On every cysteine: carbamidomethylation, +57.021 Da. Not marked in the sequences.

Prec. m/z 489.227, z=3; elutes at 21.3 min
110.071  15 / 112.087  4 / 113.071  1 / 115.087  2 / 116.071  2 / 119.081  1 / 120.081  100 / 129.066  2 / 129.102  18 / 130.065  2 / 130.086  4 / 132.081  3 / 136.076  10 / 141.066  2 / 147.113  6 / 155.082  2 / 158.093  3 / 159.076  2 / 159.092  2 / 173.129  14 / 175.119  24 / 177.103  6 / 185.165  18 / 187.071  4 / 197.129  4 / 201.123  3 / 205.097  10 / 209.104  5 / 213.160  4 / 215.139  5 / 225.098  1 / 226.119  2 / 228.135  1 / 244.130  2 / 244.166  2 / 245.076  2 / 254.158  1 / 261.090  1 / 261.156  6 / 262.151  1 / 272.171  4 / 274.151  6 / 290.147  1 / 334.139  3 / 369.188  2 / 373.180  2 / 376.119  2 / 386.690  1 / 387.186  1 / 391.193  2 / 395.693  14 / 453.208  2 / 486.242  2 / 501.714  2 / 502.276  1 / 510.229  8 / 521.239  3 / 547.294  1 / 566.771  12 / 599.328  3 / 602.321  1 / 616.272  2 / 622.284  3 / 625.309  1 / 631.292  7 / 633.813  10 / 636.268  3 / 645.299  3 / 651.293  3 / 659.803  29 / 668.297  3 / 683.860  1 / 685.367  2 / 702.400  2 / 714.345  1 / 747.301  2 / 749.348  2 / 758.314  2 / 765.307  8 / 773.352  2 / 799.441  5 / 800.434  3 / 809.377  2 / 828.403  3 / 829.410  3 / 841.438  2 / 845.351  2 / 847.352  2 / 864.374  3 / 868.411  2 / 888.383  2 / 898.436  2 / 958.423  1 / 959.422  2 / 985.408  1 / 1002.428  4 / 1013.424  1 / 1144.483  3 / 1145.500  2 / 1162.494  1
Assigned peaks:
- 175.119: y_1
- 290.147: y_2
- 391.193: y_3
- 547.294: y_4
- 274.151: y_4^2+
- 395.693: y_6^2+
- 453.208: y_7^2+
- 510.229: y_8^2+
- 566.771: y_9^2+
- 631.292: y_10^2+
- 659.803: y_11^2+
- 205.097: b_2
- 334.139: b_3
- 158.093: y_1-NH3
- 373.180: y_3-H2O
- 645.299: y_5-NH3
- 773.352: y_6-NH3
- 386.690: y_6-H2O^2+
- 888.383: y_7-NH3
- 1002.428: y_8-NH3
- 501.714: y_8-NH3^2+
- 622.284: y_10-H2O^2+
- 651.293: y_11-NH3^2+
- 177.103: a_2
- 159.076: int. GE-CO
- 187.071: int. GE
- 228.135: int. IN
- 112.087: Imm-R-NH3
- 120.081: Imm-F
Best match: FGEINDQDRTDR
P(correct): 99%
Theoretical neutral mass: 1464.6593 Da | Bonds covered: 10 of 11 | Precursor neutral mass: 1464.659 Da | Order not shown by the fragments: Q7-D8
Looks chimeric with: LVEDMENK, 2+, precursor 489.23. Ions: y_1 147.113, b_2 213.160, y_2 261.156, y_4 521.239, y_5 636.268, y_6 765.307, y_7 864.374

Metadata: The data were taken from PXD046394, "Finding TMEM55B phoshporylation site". Taxonomy: Homo sapiens. Experimental condition: strain: U2OS; material: cells; genotype: TMEM55B wild type-GFP expression (adenovirus); treatment: sodium arsenite; dose: 300 µM; time: 2 h; extract: GFP pull-down, gel band, chymotrypsin digest. The fragmentation method was HCD, and the measurements were made on Orbitrap Fusion Lumos.